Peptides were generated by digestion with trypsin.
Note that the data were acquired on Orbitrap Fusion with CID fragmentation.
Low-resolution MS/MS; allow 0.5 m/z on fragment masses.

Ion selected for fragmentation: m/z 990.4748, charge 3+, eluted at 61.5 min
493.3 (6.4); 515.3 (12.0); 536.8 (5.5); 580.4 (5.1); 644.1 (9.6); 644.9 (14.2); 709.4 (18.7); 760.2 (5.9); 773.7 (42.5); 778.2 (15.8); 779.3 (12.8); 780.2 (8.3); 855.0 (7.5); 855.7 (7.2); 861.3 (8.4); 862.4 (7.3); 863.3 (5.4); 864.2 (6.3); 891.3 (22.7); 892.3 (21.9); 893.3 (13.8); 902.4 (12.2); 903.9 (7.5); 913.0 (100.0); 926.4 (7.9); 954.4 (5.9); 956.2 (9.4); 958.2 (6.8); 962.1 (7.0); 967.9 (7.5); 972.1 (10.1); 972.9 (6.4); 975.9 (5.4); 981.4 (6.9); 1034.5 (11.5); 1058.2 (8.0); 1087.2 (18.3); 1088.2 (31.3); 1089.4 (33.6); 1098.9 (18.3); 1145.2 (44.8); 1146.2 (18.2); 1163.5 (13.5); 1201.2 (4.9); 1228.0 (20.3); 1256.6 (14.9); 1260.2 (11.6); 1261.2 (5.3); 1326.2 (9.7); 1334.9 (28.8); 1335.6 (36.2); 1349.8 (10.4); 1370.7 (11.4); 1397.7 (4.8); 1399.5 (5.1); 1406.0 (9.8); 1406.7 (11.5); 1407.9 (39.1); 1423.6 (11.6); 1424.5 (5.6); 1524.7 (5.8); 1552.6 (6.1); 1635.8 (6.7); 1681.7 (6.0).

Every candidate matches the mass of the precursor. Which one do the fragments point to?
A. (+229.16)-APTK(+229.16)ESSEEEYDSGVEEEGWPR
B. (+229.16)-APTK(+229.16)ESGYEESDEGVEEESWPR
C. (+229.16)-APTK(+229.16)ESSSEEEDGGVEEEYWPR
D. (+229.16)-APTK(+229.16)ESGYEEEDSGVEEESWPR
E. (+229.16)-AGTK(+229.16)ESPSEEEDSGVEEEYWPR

Option A: (+229.16)-APTK(+229.16)ESSEEEYDSGVEEEGWPR.

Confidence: 0.99
Fragment assignments: b(5)++ (493.3), y(4) (515.3), b(6)++ (536.8), b(7)++ (580.4), y(5) (644.1), b(8)++ (644.9), b(9)++ (709.4), b(10)++ or y(6) (773.7), b(11)++ (855.7), y(7) (902.4), b(12)++ (913.0), b(13)++ (956.2), b(15)++ (1034.5), b(16)++ (1098.9), y(10) (1145.2), y(10) isotope (1146.2), b(17)++ (1163.5), b(18)++ (1228.0), b(19)++ (1256.6), y(21)-H2O++ (1326.2), y(21)++ (1334.9), b(20)++ (1349.8), y(12) (1423.6), y(12) isotope (1424.5), y(13) (1552.6), y(14) (1681.7)